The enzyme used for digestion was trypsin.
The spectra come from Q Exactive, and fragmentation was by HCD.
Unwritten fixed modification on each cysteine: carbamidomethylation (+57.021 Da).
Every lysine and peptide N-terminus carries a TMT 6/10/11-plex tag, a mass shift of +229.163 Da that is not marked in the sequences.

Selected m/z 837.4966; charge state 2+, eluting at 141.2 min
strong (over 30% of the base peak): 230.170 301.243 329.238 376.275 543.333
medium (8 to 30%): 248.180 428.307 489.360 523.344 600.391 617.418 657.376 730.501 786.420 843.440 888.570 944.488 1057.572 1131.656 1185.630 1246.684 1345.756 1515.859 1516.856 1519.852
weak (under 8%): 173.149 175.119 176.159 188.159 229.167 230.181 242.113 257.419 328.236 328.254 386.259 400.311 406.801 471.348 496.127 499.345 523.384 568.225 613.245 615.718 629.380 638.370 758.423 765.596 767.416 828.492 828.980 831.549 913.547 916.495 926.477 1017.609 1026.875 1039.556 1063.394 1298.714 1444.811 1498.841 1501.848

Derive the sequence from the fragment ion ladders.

Precursor neutral mass is 1672.979 Da (m/z 837.4966, charge state 2+).

Series: y; read from: C-terminus; start: water plus a proton (19.018):
y1 376.275: +357.257 = K(+229.16)
y2 489.360: +113.085 = L/I
y3 617.418: +128.058 = Q
y4 730.501: +113.083 = L/I
y5 831.549: +101.048 = T
y6 888.570: +57.021 = G
y7 1017.609: +129.039 = E
y8 1131.656: +114.047 = N
y9 1246.684: +115.028 = D
y10 1345.756: +99.072 = V
From: last y ion; to: whole peptide (MH+); difference: 328.23 = V with the terminal +229.16

b ladder from the N-terminus, baseline proton = 1.007:
b1 329.238: +328.231 = V with the terminal +229.16
b2 428.307: +99.069 = V
b3 543.333: +115.026 = D
b4 657.376: +114.043 = N
b5 786.420: +129.044 = E
b6 843.440: +57.020 = G
b7 944.488: +101.048 = T
b8 1057.572: +113.084 = L/I
b9 1185.630: +128.058 = Q
b10 1298.714: +113.084 = L/I
Taking water and the last b ion from MH+ leaves 357.26 = K(+229.16)

Result: VVDNEGTLQLK, 1672.977 Da (calculated). The masses do not tell L from I, so that choice is not read from the ladders.

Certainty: confident
Interpreted peaks:
230.170 intact tag
301.243 a1
329.238 b1
376.275 y1
400.311 a2
428.307 b2
471.348 y2-H2O
489.360 y2
543.333 b3
600.391 y3-NH3
617.418 y3
629.380 a4
657.376 b4
730.501 y4
758.423 a5
786.420 b5
828.492 precursor-H2O++
828.980 precursor-NH3++
831.549 y5
843.440 b6
888.570 y6
916.495 a7
926.477 b7-H2O
944.488 b7
1017.609 y7
1039.556 b8-H2O
1057.572 b8
1131.656 y8
1185.630 b9
1246.684 y9
1298.714 b10
1345.756 y10